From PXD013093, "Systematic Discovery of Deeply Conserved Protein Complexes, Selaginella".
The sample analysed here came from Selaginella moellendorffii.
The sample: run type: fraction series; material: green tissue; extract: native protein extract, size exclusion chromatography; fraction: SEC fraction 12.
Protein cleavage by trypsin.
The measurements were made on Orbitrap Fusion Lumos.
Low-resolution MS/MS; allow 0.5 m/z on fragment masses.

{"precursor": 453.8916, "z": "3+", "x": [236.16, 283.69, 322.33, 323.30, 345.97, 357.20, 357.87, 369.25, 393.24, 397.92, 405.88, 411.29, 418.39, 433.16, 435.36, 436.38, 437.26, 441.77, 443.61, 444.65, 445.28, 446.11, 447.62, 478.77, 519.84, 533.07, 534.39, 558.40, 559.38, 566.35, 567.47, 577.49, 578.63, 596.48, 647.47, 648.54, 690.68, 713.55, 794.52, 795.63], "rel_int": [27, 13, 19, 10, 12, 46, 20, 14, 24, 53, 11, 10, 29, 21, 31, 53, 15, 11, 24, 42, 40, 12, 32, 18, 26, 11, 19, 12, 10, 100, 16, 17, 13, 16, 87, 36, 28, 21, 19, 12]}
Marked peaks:
m/z 322.33: y2 +FR
m/z 566.35: y4 +DE
m/z 713.55: y5 +F
m/z 357.20: y5++
m/z 534.39: b4
m/z 647.47: b5 +L
m/z 794.52: b6 +F
m/z 397.92: b6++
m/z 519.84: b8++ +DE
m/z 567.47: y4 isotope
m/z 648.54: b5 isotope
m/z 795.63: b6 isotope
Top candidate: KFEELFDEFR
How sure: probable, 90%
Runners-up: none found
PTMs: none | Theoretical neutral mass: 1358.6507 Da | Precursor mass error: +1.7 ppm | Source protein: ERD4-related membrane protein (SELMODRAFT_156268, D8SKT7) | Residues: 284-293 | Organism: Selaginella moellendorffii | Observed mass: 1358.653 Da